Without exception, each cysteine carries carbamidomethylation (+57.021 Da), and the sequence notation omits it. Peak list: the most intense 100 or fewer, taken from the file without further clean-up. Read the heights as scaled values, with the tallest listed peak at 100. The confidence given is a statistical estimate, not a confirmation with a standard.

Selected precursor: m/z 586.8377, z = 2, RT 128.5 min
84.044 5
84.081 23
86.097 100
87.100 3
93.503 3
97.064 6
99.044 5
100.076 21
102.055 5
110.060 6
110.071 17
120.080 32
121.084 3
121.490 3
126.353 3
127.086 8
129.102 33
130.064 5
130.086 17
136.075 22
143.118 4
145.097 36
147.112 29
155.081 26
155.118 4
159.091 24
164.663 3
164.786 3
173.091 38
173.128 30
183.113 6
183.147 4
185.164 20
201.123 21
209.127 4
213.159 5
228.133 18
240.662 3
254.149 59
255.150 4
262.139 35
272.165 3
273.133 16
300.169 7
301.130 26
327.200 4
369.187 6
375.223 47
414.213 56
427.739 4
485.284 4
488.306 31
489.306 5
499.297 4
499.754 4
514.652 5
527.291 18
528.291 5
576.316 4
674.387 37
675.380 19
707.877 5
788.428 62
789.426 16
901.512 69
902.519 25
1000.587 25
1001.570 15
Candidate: ATVLNWLLDK, 99%
Monoisotopic mass: 1171.6601 Da; Precursor error: +0.6 ppm; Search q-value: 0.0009; Neutral mass: 1171.661 Da; Order not shown by the fragments: A1-T2
Ions assigned: 86.097 = imm L/I, 901.512 = y7, 788.428 = y6, 254.149 = b3-H2O, 414.213 = int. LNW, 375.223 = y3, 173.091 = b2, 674.387 = y5, 145.097 = a2, 262.139 = y2, 129.102 = y1-H2O, 488.306 = y4, 173.128 = int. TV-CO, 147.112 = y1, 155.081 = b2-H2O, 301.130 = int. NW, 1000.587 = y8, 902.519 = y7 M+1, 159.091 = imm W, 84.081 = imm K-NH3, 201.123 = int. TV, 185.164 = int. VL-CO, 228.133 = int. LN, 130.086 = y1-NH3, 789.426 = y6 M+1, 273.133 = int. NW-CO, 300.169 = int. WL, 183.113 = int. TV-H2O, 489.306 = y4 M+1, 213.159 = int. VL, 327.200 = int. VLN, 255.150 = b3-H2O M+1, 87.100 = imm L/I M+1

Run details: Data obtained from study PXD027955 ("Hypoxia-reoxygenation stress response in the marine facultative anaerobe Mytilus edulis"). Derived from Mytilus edulis. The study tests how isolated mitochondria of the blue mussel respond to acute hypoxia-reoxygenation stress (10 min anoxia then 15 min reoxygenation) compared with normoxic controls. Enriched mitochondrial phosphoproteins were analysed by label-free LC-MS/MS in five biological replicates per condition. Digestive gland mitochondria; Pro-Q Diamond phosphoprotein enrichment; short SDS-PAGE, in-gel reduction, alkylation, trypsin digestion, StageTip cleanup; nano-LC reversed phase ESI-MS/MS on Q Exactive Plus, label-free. Experimental condition: material: digestive gland mitochondria; extract: phosphoprotein enrichment; treatment: hypoxia-reoxygenation (10 min anoxia, 15 min reoxygenation). Digestion was done with trypsin.